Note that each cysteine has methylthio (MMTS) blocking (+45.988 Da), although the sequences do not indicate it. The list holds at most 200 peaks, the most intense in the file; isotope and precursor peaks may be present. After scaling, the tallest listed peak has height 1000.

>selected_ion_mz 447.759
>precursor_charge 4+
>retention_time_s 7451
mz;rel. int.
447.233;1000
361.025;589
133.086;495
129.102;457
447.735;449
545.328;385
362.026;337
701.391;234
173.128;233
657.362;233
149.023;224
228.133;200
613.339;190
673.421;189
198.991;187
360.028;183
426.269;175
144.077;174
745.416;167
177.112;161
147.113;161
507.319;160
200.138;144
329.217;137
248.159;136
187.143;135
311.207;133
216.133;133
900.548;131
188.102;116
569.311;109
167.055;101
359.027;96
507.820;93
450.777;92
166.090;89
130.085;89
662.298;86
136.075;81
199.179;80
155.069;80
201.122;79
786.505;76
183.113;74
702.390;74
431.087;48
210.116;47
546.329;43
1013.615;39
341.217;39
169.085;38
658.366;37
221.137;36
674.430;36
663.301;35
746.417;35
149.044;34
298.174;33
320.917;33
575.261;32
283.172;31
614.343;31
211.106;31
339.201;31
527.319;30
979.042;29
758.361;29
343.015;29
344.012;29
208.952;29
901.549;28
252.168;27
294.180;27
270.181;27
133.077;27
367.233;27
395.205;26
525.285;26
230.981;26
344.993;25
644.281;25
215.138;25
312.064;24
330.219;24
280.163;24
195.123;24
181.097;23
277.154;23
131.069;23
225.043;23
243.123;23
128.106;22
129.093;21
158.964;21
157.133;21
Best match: SKLPCSILNIKPTVTK
Confidence in the match: 99%
Formula: C79H142N20O22S2
Share of listed intensity explained: 31%
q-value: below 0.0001
Species: Saccharomyces cerevisiae
Neutral mass: 1787.007 Da
Residues whose order the peaks leave open: S1-K2, P12-V14
Peak annotations: 147.113 y1, 248.159 y2, 545.328 y5, 673.421 y6, 786.505 y7, 900.548 y8, 450.777 y8²⁺, 507.319 y9²⁺, 216.133 b2, 329.217 b3, 426.269 b4, 575.261 b5, 662.298 b6, 129.102 y1-H2O, 130.085 y1-NH3, 527.319 y5-H2O, 311.207 b3-H2O, 644.281 b6-H2O, 758.361 b7-NH3, 613.339 b11-H2O²⁺, 280.163 int(PTV-H2O), 298.174 int(PTV), 341.217 int(ILN), 330.219 b3 M+1, 507.820 y9²⁺ M+1, 546.329 y5 M+1, 663.301 b6 M+1, 674.430 y6 M+1, 901.549 y8 M+1

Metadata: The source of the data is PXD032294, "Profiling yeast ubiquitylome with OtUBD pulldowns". Species of origin: Saccharomyces cerevisiae. Sample conditions: material: whole cell lysate, affinity pulldown eluate; medium: YPD; time: mid-exponential phase. Digestion protease: trypsin. Mass spectrometer used: Q Exactive.